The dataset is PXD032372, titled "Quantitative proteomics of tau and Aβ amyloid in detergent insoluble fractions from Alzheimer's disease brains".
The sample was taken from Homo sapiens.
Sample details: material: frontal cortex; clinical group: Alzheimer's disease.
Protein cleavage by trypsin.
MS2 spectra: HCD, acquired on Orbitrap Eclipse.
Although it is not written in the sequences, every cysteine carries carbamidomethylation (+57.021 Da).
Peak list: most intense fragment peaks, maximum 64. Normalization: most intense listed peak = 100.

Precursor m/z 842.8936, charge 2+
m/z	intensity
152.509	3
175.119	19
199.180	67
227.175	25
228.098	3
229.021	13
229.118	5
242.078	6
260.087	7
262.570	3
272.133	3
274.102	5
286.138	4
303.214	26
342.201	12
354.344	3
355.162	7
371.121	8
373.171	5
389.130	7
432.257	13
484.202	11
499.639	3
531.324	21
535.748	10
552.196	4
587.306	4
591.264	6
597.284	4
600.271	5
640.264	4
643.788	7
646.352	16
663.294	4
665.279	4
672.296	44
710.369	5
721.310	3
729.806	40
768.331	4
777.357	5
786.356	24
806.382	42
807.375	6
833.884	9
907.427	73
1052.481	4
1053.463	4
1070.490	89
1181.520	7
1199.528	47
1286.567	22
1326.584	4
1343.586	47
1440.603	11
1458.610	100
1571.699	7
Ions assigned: y1 at 175.12, y2 at 303.21, y3 at 432.26, y4 at 531.32, y5 at 646.35, y6 at 806.38, y7 at 907.43, y8 at 1070.49, y8²⁺ at 535.75, y9 at 1199.53, y9²⁺ at 600.27, y10 at 1286.57, y10²⁺ at 643.79, y11 at 1343.59, y11²⁺ at 672.30, y12 at 1458.61, y12²⁺ at 729.81, y13 at 1571.70, y13²⁺ at 786.36, b2 at 227.18, b3 at 342.20, y8-H2O at 1052.48, y8-NH3 at 1053.46, y9-H2O at 1181.52, y9-H2O²⁺ at 591.26, y11-H2O²⁺ at 663.29, y12-H2O at 1440.60, b6-H2O at 597.28, a2 at 199.18, parent-H2O²⁺ at 833.88, internal LD at 229.12, internal DGS-H2O at 242.08, internal DGS at 260.09, internal GSE at 274.10, internal LDG at 286.14, internal LDGS at 373.17, internal DGSE at 389.13
Plausible peptides:
1. LLDGSEYTCDVEKR (0.99)
Modified residues: only the fixed ones
Chemical formula: C70H113N19O27S
Monoisotopic mass: 1683.7774 Da
Precursor error: -2.8 ppm
Species: Homo sapiens
Specificity: one end was not made by the enzyme
Order not shown by the fragments: none